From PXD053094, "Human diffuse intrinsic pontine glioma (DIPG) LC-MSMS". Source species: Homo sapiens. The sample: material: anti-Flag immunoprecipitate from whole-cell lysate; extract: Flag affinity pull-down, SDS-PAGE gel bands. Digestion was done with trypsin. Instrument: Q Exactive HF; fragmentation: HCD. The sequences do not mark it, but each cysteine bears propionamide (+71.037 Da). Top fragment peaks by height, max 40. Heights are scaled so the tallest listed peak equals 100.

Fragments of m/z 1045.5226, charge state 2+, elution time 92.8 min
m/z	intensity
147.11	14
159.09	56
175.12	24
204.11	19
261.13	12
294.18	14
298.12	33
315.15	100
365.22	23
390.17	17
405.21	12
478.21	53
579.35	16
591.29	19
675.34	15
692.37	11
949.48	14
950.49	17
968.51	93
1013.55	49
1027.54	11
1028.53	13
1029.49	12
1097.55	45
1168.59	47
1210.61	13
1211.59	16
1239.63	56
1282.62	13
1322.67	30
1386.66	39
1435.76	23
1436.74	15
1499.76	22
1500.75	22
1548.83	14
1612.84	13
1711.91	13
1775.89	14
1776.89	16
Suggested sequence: WQYLLM[Oxidation]AAEPYETIAFK (0.99)
Mods: oxidation on M6; Calculated mass: 2089.0231 Da; Error: +3.6 ppm; Share of listed intensity explained: 77%; Precursor neutral mass: 2089.031 Da
What each peak is:
147.11	14	y1
159.09	56	imm. W
175.12	24	unassigned
204.11	19	unassigned
261.13	12	int(LM[Oxidation])
294.18	14	y2
298.12	33	b2-NH3
315.15	100	b2
365.22	23	y3
390.17	17	int(EPY)
405.21	12	int(QYL)
478.21	53	b3
579.35	16	y5
591.29	19	b4
675.34	15	int(PYETIA)
692.37	11	unassigned
949.48	14	unassigned
950.49	17	y8-H2O
968.51	93	y8
1013.55	49	unassigned
1027.54	11	unassigned
1028.53	13	unassigned
1029.49	12	unassigned
1097.55	45	y9
1168.59	47	y10
1210.61	13	unassigned
1211.59	16	unassigned
1239.63	56	y11
1282.62	13	unassigned
1322.67	30	y12-CH4SO
1386.66	39	y12
1435.76	23	unassigned
1436.74	15	unassigned
1499.76	22	y13
1500.75	22	y13 iso1
1548.83	14	y14-CH4SO
1612.84	13	y14
1711.91	13	unassigned
1775.89	14	y15
1776.89	16	y15 iso1